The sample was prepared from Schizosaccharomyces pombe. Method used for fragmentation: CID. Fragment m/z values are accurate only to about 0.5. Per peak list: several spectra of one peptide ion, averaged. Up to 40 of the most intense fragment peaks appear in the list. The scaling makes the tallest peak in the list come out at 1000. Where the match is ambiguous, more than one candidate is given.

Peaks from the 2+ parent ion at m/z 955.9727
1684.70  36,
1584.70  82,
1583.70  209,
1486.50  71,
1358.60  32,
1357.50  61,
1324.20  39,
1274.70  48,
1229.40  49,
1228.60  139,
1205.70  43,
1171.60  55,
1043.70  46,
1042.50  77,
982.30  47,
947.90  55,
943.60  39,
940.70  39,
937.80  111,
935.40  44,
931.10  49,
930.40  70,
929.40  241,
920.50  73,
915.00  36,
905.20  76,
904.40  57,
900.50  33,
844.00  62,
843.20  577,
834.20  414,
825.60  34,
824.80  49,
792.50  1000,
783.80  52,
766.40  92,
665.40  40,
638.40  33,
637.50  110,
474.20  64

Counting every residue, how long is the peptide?
Residue count: 16.

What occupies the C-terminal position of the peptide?
Arginine, written R.

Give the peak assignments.
y13^2 at 792.50 | y14^2 at 843.20 | y14-18^2 at 834.20 | y7 at 929.40 | y13 at 1583.70 | y10 at 1228.60 | y5 at 637.50 | y6 at 766.40 | y13 13C at 1584.70 | y8 at 1042.50 | y7 13C at 930.40 | y4 at 474.20 | y11 at 1357.50 | y9 at 1171.60 | y10 13C at 1229.40 | b11 at 1274.70 | y8 13C at 1043.70 | b6-18 at 665.40 | y14 at 1684.70 | y5 13C at 638.40 | y11 13C at 1358.60

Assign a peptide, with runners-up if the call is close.
LLTPEEGEIYEYLEGR
Estimated probability: 0.99

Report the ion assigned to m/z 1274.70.
The ion at m/z 1274.70 is b11, corresponding to the first 11 residues (LLTPEEGEIYE), charge 1+.

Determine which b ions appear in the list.
b11.